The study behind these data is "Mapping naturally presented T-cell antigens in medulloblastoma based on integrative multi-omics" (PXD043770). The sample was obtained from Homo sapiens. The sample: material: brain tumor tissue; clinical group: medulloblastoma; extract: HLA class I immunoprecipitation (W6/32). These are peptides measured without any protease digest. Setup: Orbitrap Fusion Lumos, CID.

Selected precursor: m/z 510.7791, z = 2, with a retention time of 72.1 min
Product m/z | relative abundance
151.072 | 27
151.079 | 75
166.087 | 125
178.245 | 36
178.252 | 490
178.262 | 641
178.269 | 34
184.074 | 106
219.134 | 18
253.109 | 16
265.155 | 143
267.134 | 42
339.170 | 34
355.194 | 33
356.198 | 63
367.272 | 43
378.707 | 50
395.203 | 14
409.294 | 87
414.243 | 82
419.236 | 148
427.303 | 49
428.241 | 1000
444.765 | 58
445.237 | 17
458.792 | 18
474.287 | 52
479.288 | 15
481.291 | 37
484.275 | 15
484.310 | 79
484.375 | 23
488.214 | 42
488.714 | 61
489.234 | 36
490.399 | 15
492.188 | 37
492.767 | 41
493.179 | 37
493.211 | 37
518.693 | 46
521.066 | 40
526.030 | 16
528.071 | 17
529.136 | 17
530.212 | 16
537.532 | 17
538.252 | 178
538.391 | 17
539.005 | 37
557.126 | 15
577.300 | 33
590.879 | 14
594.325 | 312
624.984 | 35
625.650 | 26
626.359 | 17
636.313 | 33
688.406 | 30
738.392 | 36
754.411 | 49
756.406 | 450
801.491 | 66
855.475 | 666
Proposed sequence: SHAVFTIVF
Estimated confidence: 0.99
Could also be: none
PTMs: none
Calculated monoisotopic mass: 1019.5440 Da
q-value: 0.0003
Identified fragments: 166.09: y(1) +F; 265.16: y(2) +V; 479.29: y(4) +TI; 626.36: y(5) +F; 395.20: b(4); 756.41: b(7) +FTI; 378.71: b(7)++; 855.48: b(8) +V; 428.24: b(8)++; 738.39: b(7)-H2O; 419.24: b(8)-H2O++